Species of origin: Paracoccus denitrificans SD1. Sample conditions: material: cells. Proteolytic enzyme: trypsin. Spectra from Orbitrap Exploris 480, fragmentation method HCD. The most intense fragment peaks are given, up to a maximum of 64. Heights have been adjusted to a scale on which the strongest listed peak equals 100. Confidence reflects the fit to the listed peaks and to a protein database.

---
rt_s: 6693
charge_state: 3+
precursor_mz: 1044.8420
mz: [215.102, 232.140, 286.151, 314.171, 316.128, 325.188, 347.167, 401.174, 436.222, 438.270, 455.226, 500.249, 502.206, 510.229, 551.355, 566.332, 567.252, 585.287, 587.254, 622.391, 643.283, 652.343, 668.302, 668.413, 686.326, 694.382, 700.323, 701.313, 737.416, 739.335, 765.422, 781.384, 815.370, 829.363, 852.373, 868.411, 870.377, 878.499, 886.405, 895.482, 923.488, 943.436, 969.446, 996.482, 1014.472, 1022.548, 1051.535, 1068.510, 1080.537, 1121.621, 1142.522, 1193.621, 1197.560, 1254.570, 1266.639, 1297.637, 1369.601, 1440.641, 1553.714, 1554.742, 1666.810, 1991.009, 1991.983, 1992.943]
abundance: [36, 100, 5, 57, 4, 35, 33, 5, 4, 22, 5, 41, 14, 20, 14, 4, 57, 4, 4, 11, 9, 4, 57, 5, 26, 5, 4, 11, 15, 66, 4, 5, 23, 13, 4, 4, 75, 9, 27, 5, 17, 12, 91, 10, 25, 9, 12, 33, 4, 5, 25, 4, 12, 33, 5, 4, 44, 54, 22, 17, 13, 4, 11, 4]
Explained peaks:
ion	m/z
b2	215.102
y2	232.140
b3	314.171
int(WE)	316.128
int(QPV)	325.188
y3	347.167
int(PVQL)	438.270
b4	500.249
int(WWE)	502.206
y4	510.229
int(PVQLL)	551.355
y5	567.252
int(PVQLLA)	622.391
y6	668.302
b5	686.326
y7	739.335
b6	815.370
y8-H2O	852.373
y8	870.377
b7	886.405
b8	943.436
y9	969.446
b9	1014.472
y10	1068.510
b10	1142.522
y11	1197.560
y12	1254.570
y13	1369.601
y14	1440.641
y15	1553.714
y16	1666.810
y19	1991.009
Shortlist:
1) DVVWWEAGAQPVQLLADGEVVMATGYN[Deamidated]GR - very strong, 99%
Mods: deamidation on N27 | Monoisotopic mass: 3131.5022 Da | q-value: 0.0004 | Protein: Polyamine ABC trasnporter, periplasmic polyamine-binding protein (Pden_2151, A1B3Z9) | Position in protein: 211-239 | Organism: Paracoccus denitrificans | Residues the ladder does not order: D1-V2, P11-Q13, G28-R29